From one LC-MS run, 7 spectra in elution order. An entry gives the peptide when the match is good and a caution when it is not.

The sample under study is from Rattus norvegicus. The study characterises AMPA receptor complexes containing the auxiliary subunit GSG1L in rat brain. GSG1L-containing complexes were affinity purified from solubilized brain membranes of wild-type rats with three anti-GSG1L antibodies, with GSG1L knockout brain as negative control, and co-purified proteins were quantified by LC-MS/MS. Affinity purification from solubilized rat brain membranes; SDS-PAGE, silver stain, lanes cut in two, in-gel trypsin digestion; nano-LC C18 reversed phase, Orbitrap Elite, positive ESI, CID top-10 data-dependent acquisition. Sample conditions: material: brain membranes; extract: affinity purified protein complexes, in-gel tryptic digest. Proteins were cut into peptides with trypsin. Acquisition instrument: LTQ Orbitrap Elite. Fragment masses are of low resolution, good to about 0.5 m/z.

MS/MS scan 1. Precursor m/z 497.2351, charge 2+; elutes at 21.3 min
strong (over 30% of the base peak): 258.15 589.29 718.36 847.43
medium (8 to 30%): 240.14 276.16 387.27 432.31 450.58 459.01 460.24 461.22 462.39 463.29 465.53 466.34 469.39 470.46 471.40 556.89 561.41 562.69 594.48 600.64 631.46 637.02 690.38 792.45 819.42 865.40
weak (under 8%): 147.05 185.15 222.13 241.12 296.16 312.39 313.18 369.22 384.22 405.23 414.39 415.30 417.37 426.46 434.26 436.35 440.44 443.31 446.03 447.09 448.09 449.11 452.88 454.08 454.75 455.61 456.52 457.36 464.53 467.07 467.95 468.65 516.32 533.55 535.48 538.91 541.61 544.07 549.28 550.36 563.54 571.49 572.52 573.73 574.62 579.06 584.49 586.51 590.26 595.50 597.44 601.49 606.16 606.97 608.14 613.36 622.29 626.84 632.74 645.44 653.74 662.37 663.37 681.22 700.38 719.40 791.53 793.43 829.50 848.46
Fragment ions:
mz,ion
147.05,y1 +K
276.16,y2 +E
405.23,y3 +E
681.22,y5 +FE
185.15,b1 +(fo)-R
313.18,b2 +Q
460.24,b3 +F
589.29,b4 +E
718.36,b5 +E
847.43,b6 +E
258.15,y2-H2O
387.27,y3-H2O
296.16,b2-NH3
443.31,b3-NH3
700.38,b5-H2O
432.31,a3
690.38,a5
819.42,a6
590.26,b4 iso1
719.40,b5 iso1
848.46,b6 iso1
Likeliest peptide: (fo)-RQFEEEK
How sure: probable, 85%
Also possible: something else - outside chance, 15%
Mods: formylation on the N-terminus; Intensity explained: 43%; Order not shown by the fragments: none

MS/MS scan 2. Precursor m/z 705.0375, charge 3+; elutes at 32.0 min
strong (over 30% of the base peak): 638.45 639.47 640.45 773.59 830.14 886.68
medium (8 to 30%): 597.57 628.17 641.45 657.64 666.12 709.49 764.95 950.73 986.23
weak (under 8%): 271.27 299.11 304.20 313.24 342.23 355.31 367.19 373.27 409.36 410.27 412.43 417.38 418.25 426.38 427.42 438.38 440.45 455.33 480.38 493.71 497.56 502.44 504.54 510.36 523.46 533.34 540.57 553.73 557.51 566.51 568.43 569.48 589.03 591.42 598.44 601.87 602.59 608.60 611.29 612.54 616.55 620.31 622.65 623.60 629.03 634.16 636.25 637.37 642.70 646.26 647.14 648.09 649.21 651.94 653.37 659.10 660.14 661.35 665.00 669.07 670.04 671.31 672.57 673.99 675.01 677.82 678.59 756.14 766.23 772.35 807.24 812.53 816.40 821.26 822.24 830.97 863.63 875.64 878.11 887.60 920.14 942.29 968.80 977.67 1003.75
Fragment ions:
mz,ion
875.64,y8
566.51,y10^2 +QQ
601.87,y11^2 +A
666.12,y12^2 +Q
709.49,y13^2 +S
773.59,y14^2 +Q
830.14,y15^2 +L
886.68,y16^2 +L
950.73,y17^2 +Q
986.23,y18^2 +A
455.33,b5
568.43,b6 +L
628.17,y17-H2O^3
657.64,y18^3 or y12-NH3^2
569.48,b6 iso1
Likeliest peptide: AAAQLLQSQAQQS(fo)GAQQTKK
How sure: uncertain, 45%
Also possible: AAAQLLQSQAQQSGAQQT(fo)KK - outside chance, 35%; something else - outside chance, 20%
Protein match: Septin-11 (Septin11, B3GNI6)

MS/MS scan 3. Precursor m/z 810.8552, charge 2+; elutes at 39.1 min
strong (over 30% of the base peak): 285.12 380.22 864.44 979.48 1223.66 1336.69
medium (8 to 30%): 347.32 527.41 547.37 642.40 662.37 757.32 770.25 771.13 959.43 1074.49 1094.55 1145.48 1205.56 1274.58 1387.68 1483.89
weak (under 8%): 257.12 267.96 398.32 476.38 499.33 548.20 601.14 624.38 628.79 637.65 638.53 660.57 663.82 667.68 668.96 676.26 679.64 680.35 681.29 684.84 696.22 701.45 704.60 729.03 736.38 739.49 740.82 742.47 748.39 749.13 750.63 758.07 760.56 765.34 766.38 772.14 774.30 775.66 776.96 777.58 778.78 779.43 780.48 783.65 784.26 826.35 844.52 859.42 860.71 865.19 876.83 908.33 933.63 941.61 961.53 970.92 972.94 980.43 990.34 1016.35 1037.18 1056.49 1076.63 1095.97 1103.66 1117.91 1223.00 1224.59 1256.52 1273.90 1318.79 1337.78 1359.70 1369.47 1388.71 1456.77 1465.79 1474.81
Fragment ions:
mz,ion
347.32,y3 +LSK
476.38,y4 +E
547.37,y5 +A
662.37,y6 +D
864.44,y8 +SD
979.48,y9 +N(deam)
1094.55,y10 +D
1223.66,y11 +E
1336.69,y12 +L
1483.89,y13 +F
285.12,b2 +HF
398.32,b3 +L
527.41,b4 +E
642.40,b5 +D
757.32,b6 +N(deam)
844.52,b7 +S
959.43,b8 +D
1074.49,b9 +D
1145.48,b10 +A
1274.58,b11 +E
1387.68,b12 +L
1474.81,b13 +S
961.53,y9-H2O
1205.56,y11-H2O
1465.79,y13-H2O
624.38,b5-H2O
739.49,b6-H2O
826.35,b7-H2O
1056.49,b9-H2O
1256.52,b11-H2O
1456.77,b13-H2O
499.33,a4
1359.70,a12
380.22,b3-H2O or y7-H2O^2
548.20,y5 iso1
980.43,y9 iso1
1224.59,y11 iso1
1337.78,y12 iso1
1388.71,b12 iso1
Likeliest peptide: HFLEDN(deam)SDDAELSK
How sure: secure, 99%
Mods: deamidation on N6; Intensity explained: 72%; Protein match: Septin-4 (Septin4, A0A096MJN4); Order not shown by the fragments: none

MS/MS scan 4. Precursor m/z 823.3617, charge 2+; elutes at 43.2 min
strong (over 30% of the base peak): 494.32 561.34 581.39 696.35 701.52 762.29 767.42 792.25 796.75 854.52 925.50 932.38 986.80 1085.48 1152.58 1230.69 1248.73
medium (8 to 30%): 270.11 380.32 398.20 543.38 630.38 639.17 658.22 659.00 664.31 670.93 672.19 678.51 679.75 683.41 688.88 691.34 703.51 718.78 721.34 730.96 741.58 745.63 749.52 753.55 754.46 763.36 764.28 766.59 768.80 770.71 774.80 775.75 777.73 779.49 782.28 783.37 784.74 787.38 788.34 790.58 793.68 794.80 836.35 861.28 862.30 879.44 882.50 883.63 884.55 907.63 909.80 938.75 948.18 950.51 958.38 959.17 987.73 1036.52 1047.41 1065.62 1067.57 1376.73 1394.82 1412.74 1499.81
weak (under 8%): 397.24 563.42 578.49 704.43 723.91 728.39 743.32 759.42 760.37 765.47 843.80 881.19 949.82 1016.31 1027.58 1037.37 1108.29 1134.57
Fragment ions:
mz,ion
397.24,y3 +YSK
494.32,y4 +P
581.39,y5 +S
696.35,y6 +D
767.42,y7 +A
854.52,y8 +S
925.50,y9 +A
1085.48,y10 +C(cam)
1248.73,y11 +Y
1376.73,y12 +Q
688.88,y12^2
745.63,y13^2 +L
270.11,b2 +(fo)-QL
398.20,b3 +Q
561.34,b4 +Y
721.34,b5 +C(cam)
792.25,b6 +A
879.44,b7 +S
950.51,b8 +A
1065.62,b9 +D
1152.58,b10 +S
1412.74,b12 +PY
1499.81,b13 +S
563.42,y5-H2O
932.38,b8-H2O
1047.41,b9-H2O
1134.57,b10-H2O
380.32,b3-H2O or y3-NH3
543.38,b4-H2O or y10^2
Likeliest peptide: (fo)-QLQYC(cam)ASADSPYSK
How sure: probable, 90%
Mods: formylation on the N-terminus and carbamidomethylation on C5; Intensity explained: 51%; Protein match: Catenin delta 2 (Ctnnd2, F1M787); Order not shown by the fragments: none

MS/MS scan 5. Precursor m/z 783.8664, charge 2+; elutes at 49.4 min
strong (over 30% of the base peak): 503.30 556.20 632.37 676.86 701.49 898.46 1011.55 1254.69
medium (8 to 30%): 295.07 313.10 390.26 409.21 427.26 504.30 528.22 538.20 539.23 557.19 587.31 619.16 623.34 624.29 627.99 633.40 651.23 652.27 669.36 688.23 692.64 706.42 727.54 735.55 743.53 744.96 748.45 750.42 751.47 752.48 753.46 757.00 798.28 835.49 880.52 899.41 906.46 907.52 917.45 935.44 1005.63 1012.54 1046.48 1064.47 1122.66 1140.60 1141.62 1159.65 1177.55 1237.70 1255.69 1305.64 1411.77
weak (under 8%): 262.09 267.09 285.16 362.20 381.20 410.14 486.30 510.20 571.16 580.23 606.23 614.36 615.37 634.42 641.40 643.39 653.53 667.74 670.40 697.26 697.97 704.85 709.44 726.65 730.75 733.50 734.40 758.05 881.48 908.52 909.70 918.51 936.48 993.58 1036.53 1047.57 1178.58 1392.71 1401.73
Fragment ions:
mz,ion
262.09,y2 +SR
390.26,y3 +Q
503.30,y4 +L
632.37,y5 +E
898.46,y7 +EH
1011.55,y8 +L
1140.60,y9 +E
1254.69,y10 +N
627.99,y10^2
1401.73,y11 +F
701.49,y11^2
313.10,b2 +(fo)-HF
427.26,b3 +N
556.20,b4 +E
669.36,b5 +L
798.28,b6 +E
935.44,b7 +H
1064.47,b8 +E
1177.55,b9 +L
1305.64,b10 +Q
1392.71,b11 +S
486.30,y4-NH3
614.36,y5-H2O
993.58,y8-H2O
295.07,b2-H2O
409.21,b3-H2O
538.20,b4-H2O
651.23,b5-H2O
917.45,b7-H2O
1046.48,b8-H2O
285.16,a2
528.22,a4
641.40,a5
1036.53,a8
504.30,y4 iso1
557.19,b4 iso1
633.40,y5 iso1
670.40,b5 iso1
899.41,y7 iso1
936.48,b7 iso1
1012.54,y8 iso1
1141.62,y9 iso1
1178.58,b9 iso1
1255.69,y10 iso1
Likeliest peptide: (fo)-HFNELEHELQSR
How sure: probable, 90%
Mods: formylation on the N-terminus; Intensity explained: 62%; Order not shown by the fragments: none

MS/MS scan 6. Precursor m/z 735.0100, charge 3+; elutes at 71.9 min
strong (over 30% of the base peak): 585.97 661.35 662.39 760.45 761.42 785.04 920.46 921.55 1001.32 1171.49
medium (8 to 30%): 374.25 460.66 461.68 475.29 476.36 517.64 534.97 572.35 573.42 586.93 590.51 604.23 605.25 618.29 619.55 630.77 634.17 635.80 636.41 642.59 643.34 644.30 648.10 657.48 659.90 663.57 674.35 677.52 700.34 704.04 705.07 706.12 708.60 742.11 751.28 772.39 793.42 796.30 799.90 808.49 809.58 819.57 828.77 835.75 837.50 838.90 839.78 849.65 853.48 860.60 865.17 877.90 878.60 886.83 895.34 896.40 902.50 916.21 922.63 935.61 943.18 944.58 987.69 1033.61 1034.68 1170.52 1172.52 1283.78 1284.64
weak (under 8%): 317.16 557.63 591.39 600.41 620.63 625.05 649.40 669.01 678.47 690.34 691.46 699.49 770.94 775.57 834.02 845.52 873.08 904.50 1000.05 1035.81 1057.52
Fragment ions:
mz,ion
317.16,y3 +IGK
374.25,y4 +G
475.29,y5 +T
604.23,y6 +E
661.35,y7 +G
760.45,y8 +V
920.46,y9 +C(cam)
1033.61,y10 +L
630.77,y12^2 +NI
796.30,b7
1057.52,b9 +FN
1170.52,b10 +I
585.97,b10^2
642.59,b11^2 +L
865.17,b15^2
775.57,y14-H2O^2
618.29,b6-H2O
476.36,y5 iso1
662.39,y7 iso1
Likeliest peptide: (fo)-STSQGFC(cam)FNILC(cam)VGETGIGK
How sure: uncertain, 45%
Also possible: S(fo)TSQGFC(cam)FNILC(cam)VGETGIGK - outside chance, 15%; STS(fo)QGFC(cam)FNILC(cam)VGETGIGK - outside chance, 15%; ST(fo)SQGFC(cam)FNILC(cam)VGETGIGK - outside chance, 10%
Protein match: Septin-11 (Septin11, B3GNI6)

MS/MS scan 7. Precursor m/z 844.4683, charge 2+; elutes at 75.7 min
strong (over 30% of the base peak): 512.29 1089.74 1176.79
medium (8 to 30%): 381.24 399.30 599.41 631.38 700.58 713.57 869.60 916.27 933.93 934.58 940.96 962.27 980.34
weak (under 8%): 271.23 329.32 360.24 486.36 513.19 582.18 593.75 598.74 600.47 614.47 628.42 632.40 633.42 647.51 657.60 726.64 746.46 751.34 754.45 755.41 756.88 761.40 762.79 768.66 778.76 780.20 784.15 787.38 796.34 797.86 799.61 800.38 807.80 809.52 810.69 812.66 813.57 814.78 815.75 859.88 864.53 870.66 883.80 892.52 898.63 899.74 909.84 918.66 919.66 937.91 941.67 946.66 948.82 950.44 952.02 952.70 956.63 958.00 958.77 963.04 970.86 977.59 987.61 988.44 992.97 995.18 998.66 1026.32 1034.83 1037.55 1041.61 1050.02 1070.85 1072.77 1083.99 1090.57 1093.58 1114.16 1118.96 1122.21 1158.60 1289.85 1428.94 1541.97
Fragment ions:
mz,ion
1089.74,y9
1176.79,y10 +S
1289.85,y11 +L
271.23,b2 +(fo)-IE
399.30,b3 +Q
512.29,b4 +L
599.41,b5 +S
1428.94,b12
1541.97,b13 +L
1072.77,y9-NH3
700.58,y12-H2O^2
381.24,b3-H2O
513.19,b4 iso1
600.47,b5 iso1
1090.57,y9 iso1
Likeliest peptide: (fo)-IEQLSPFPFDLLLK
How sure: probable, 90%
Mods: formylation on the N-terminus; Intensity explained: 38%; Order not shown by the fragments: I1-E2, P6-L12